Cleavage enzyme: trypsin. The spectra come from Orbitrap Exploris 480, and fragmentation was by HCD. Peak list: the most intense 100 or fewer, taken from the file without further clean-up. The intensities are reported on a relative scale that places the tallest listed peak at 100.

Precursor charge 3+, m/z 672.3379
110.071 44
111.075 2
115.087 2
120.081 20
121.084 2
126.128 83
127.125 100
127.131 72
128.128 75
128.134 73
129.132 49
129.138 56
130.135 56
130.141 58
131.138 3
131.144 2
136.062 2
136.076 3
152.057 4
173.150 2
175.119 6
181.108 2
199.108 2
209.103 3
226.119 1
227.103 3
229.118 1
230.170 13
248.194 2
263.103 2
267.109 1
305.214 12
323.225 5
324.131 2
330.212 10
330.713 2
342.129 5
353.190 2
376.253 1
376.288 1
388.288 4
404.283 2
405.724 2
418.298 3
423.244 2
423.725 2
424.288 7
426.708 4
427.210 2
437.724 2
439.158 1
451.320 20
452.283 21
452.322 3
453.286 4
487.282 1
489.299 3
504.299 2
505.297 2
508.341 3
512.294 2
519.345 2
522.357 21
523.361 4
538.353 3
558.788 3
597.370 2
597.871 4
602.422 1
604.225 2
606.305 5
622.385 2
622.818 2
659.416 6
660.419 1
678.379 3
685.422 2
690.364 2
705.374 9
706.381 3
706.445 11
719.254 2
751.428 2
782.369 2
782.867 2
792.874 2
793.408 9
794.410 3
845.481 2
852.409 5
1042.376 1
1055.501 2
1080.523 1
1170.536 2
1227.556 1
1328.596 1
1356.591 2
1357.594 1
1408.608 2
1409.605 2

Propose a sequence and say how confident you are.
1. [TMTpro]-FPEDFDDGEHAK[TMTpro] | 0.99

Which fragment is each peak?
- imm. H, 110.071
- imm. H+i, 111.075
- imm. F, 120.081
- imm. F+i, 121.084
- tag reporter, 126.128
- tag reporter, 127.125
- tag reporter, 127.131
- tag reporter, 128.128
- tag reporter, 128.134
- tag reporter, 129.132
- tag reporter, 129.138
- tag reporter, 130.135
- tag reporter, 130.141
- tag reporter, 131.138
- tag reporter, 131.144
- internal HA-CO, 181.108
- internal PE-CO, 199.108
- internal HA, 209.103
- internal PE, 227.103
- internal DF, 263.103
- internal EH, 267.109
- cleaved tag, 305.214
- internal GEH, 324.131
- y3^2, 330.212
- y3^2+i, 330.713
- internal PED, 342.129
- y5^2, 423.244
- a1, 424.288
- internal DGEH, 439.158
- y1, 451.320
- b1, 452.283
- y1+i, 452.322
- b1+i, 453.286
- y2, 522.357
- y2+i, 523.361
- internal PEDFD, 604.225
- y3, 659.416
- y3+i, 660.419
- b3, 678.379
- internal PEDFDD, 719.254
- y11^2, 782.369
- y11^2+i, 782.867
- b4, 793.408
- b4+i, 794.410
- y5, 845.481
- b6, 1055.501
- b7, 1170.536
- b8, 1227.556
- a9, 1328.596
- b9, 1356.591
- b9+i, 1357.594

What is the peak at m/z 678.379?
The m/z 678.379 peak is b3, meaning the first 3 residues (FPE), charge 1+.

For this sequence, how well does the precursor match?
The error is -0.5 ppm, given a calculated m/z of 672.3382.

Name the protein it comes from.
eIF-2-alpha kinase GCN2 (EIF2AK4, Q9P2K8), residues 962 to 973.

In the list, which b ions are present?
b1, b3, b4, b6, b7, b8 and b9.